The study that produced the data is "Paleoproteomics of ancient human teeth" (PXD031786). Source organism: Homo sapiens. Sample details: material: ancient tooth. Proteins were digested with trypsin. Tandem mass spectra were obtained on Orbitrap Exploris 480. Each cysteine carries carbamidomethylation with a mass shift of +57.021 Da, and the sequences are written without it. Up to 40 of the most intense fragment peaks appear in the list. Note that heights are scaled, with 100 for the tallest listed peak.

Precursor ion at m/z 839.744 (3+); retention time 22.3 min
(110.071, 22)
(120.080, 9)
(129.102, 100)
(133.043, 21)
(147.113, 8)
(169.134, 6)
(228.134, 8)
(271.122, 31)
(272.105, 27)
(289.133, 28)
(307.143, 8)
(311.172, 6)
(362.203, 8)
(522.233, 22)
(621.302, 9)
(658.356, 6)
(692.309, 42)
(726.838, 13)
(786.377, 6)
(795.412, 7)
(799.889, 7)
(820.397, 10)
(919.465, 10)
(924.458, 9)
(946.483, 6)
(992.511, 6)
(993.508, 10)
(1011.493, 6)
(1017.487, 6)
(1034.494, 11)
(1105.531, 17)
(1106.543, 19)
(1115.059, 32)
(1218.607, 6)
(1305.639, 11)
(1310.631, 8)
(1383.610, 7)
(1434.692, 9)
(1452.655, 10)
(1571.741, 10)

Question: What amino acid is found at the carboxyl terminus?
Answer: Lysine (K)

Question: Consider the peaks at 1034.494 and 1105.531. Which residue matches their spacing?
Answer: They sit 71.037 apart, and that matches alanine (A) (residue mass 71.037).

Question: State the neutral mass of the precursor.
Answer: 2516.210 Da, calculated as (m/z − 1.00728) × 3.

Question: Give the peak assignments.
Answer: 147.113 = y1+, 362.203 = y3+, 522.233 = y4+, 621.302 = y5+, 820.397 = y7+, 919.465 = y8+, 1034.494 = y9+, 1105.531 = y10+, 1218.607 = y11+, 1305.639 = y12+, 1434.692 = y13+, 1571.741 = y14+, 786.377 = y14++, 1115.059 = y20++, 289.133 = b2+, 946.483 = b8+, 799.889 = b14++, 129.102 = y1-H2O+, 1106.543 = y20-NH3++, 271.122 = b2-H2O+, 272.105 = b2-NH3+, 133.043 = a1+, 228.134 = int VQ, 311.172 = int PVN, 658.356 = int PVNTFV, 110.071 = imm H, 120.080 = imm F

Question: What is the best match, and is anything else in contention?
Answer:
* CKPVNTFVHESLADVQAVCSQK 0.99

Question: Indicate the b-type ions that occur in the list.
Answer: b2, b8 and b14.